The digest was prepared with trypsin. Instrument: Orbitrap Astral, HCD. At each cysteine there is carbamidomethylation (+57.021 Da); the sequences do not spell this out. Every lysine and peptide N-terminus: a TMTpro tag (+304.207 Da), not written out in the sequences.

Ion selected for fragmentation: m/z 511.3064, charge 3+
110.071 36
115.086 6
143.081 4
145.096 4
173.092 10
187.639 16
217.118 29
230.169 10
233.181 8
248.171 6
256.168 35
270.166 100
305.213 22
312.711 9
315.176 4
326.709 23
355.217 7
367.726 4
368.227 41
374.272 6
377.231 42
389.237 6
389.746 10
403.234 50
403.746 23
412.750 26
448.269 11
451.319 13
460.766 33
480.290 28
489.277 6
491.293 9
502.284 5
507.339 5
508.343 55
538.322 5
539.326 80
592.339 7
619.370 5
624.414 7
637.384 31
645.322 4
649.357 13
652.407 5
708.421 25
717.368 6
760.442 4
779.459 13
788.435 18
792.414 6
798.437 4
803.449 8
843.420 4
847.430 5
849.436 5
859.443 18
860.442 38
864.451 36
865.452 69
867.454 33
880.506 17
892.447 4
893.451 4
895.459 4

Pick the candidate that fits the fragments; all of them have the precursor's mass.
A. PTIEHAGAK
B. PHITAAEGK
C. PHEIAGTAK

B.

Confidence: near certain, 99%
Interpreted peaks: 110.071 imm(H), 115.086 AA-CO internal, 143.081 AA internal, 145.096 TA-CO internal, 173.092 TA internal, 270.166 b2^2, 305.213 cleaved tag, 326.709 b3^2, 368.227 b4-H2O^2, 374.272 a1, 377.231 b4^2, 403.746 b5-H2O^2, 412.750 b5^2, 448.269 b6^2, 451.319 y1, 508.343 y2, 539.326 b2, 619.370 y3-H2O, 624.414 a3, 637.384 y3, 652.407 b3, 708.421 y4, 779.459 y5, 880.506 y6